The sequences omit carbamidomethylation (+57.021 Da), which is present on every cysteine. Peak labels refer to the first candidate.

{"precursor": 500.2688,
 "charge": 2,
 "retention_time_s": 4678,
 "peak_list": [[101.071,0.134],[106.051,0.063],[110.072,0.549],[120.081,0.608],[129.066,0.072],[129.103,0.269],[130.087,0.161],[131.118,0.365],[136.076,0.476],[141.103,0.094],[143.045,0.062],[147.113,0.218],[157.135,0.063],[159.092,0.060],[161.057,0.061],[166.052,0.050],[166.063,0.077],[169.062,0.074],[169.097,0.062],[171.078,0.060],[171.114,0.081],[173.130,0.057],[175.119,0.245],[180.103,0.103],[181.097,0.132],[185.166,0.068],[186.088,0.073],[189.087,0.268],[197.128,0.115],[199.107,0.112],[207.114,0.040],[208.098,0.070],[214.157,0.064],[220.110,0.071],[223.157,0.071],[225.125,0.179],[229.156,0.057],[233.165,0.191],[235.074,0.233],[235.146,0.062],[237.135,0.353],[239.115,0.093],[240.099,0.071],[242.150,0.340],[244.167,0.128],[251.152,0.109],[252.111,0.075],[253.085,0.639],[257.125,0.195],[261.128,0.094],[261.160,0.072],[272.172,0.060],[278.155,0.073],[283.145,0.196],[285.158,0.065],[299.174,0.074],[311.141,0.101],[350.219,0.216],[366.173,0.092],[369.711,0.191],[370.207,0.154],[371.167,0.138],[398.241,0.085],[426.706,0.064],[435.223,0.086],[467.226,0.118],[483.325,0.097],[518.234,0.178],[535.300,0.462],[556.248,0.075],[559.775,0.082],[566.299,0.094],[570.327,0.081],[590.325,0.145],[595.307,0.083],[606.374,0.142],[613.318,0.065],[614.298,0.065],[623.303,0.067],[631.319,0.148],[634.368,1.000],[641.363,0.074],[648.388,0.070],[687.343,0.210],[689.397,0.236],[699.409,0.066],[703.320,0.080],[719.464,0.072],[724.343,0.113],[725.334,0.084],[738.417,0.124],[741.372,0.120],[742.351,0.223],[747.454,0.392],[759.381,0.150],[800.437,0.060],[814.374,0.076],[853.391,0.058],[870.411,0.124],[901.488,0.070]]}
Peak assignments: 106.051 y1; 253.085 y2; 366.173 y3; 237.135 b2; 350.219 b3; 535.300 b5; 634.368 b6; 747.454 b7; 189.087 y2-CH4SO; 235.074 y2-H2O; 699.409 y7-CH4SO; 606.374 a6; 285.158 int GQV; 299.174 int IGQ; 398.241 int IGQV; 101.071 Q immonium; 110.072 H immonium
Suggested sequence: VHIGQVIM[+15.9949]S
ID confidence: 0.75
Other candidates: VHLGQVIM[+15.9949]S (0.25)
The I/L forms fit the peaks equally well.
Precursor neutral mass: 998.523 Da

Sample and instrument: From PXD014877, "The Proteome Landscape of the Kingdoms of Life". Sample conditions: organism: Gallus gallus; fraction: high-pH fraction 7. The peptides come from proteins digested with trypsin. The fragmentation method was HCD, and the measurements were made on Q Exactive.